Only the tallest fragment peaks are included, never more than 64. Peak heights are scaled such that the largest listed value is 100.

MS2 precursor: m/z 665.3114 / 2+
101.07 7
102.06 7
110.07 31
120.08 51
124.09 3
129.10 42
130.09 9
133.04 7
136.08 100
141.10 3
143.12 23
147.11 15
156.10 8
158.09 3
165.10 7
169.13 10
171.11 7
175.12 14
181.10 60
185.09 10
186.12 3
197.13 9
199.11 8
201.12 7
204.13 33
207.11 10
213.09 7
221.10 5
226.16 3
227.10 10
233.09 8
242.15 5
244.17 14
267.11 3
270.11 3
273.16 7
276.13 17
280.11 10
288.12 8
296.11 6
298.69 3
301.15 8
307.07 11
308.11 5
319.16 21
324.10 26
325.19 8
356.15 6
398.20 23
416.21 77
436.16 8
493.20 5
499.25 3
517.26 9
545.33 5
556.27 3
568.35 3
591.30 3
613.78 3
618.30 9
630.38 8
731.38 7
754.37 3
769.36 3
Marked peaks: 101.07 is imm(Q), 120.08 is imm(F), 129.10 is y1-H2O+, 130.09 is y1-NH3+, 133.04 is imm(C(cam)), 136.08 is imm(Y), 147.11 is y1+, 171.11 is int. TP-CO, 181.10 is int. TP-H2O, 185.09 is int. PN(+0.98)-CO, 186.12 is y2-H2O+, 199.11 is int. TP, 204.13 is y2+, 213.09 is int. PN(+0.98), 242.15 is int. QI, 270.11 is int. PN(+0.98)G, 276.13 is int. FQ, 280.11 is int. C(+57.02)F-CO, 296.11 is a2+, 301.15 is y3-H2O+, 308.11 is int. C(+57.02)F, 319.16 is y3+, 324.10 is b2+, 398.20 is y4-H2O+, 416.21 is y4+, 436.16 is int. C(+57.02)FQ, 499.25 is y5-H2O+, 517.26 is y5+, 618.30 is y6+
Peptide call: YC(+57.02)FQITTPN(+0.98)GK
Assignment confidence: 0.99
Error: +0.9 ppm | Intensity explained: 69% | Order not fixed by the main ion series: Y1-C2, F3-I5

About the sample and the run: Organism: Homo sapiens. Sample details: material: primary fibroblasts; treatment: interleukin 1-beta; extract: cytoplasmic fraction; method: Q Exactive, data-dependent, label-free. Digestion of the proteins employed trypsin. Acquired with HCD fragmentation.